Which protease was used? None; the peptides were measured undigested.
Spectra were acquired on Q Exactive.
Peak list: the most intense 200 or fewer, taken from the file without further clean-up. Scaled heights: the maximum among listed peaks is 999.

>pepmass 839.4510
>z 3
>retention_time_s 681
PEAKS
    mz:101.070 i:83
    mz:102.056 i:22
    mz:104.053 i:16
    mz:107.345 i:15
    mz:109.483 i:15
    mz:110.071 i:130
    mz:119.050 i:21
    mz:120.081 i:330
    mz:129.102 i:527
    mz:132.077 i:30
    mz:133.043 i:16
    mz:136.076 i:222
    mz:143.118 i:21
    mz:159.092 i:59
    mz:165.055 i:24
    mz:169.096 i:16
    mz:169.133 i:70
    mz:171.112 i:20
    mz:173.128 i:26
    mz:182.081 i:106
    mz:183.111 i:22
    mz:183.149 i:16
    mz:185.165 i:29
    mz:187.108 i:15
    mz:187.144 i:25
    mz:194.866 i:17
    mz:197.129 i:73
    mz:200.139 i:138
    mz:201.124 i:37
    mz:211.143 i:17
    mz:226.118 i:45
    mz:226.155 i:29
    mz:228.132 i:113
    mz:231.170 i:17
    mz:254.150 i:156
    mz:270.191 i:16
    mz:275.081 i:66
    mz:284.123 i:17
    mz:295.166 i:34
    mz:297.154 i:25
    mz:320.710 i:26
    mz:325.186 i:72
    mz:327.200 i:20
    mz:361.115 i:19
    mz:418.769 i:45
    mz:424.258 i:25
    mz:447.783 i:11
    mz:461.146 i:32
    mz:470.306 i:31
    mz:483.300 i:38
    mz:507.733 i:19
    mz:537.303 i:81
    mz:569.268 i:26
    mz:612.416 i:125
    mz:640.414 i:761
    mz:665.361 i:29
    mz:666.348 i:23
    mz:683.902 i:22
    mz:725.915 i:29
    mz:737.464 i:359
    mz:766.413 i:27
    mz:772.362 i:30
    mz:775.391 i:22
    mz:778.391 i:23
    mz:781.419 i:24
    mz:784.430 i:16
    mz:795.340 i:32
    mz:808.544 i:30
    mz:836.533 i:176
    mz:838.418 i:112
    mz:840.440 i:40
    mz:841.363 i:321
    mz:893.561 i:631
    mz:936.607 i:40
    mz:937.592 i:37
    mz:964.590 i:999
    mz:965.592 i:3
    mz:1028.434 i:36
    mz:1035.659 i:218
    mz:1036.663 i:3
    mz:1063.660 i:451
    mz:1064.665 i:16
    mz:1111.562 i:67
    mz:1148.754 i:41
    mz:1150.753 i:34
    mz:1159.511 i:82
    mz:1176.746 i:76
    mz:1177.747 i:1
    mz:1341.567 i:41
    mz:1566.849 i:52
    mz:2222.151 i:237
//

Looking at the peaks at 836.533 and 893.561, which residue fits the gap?
The distance between the peaks is 57.028, which fits the residue mass of glycine (G), 57.021.

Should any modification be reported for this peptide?
Yes. To report: carbamidomethylation on C14.

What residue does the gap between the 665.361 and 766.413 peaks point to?
A gap of 101.052 fits threonine (T), residue mass 101.048.

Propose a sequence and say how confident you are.
RISLGLPVGAVINC[Carbamidomethyl]ADNTGAKNLY
Match probability: 99%

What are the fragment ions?
immonium C(cam) (133.043), immonium Y (136.076), LG-CO internal (143.118), PV-CO internal (169.133), LG internal (171.112), IS-CO internal (173.128), y1+ (182.081), IS-H2O internal (183.111), LP-CO internal (183.149), PV internal (197.129), AK internal (200.139), IS internal (201.124), LP internal (211.143), IN internal (228.132), PVG internal (254.150), b2+ (270.191), NC[Carbamidomethyl] internal (275.081), y2+ (295.166), b6++ (320.710), PVGA internal (325.186), VIN internal (327.200), b8++ (418.769), PVGAV internal (424.258), NC[Carbamidomethyl]AD internal (461.146), b4+ (470.306), y4+ (537.303), a6+ (612.416), b6+ (640.414), y6+ (665.361), b14++ (725.915), b7+ (737.464), y7+ (766.413), a8+ (808.544), b8+ (836.533), b9+ (893.561), b10+ (964.590), b10+ isotope (965.592), a11+ (1035.659), a11+ isotope (1036.663), b11+ (1063.660), b11+ isotope (1064.665), a12+ (1148.754), b12+ (1176.746), b12+ isotope (1177.747), b22+ (2222.151)

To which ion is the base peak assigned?
The peak at m/z 964.590 belongs to b10+, i.e. the first 10 residues (RISLGLPVGA), charge 1+.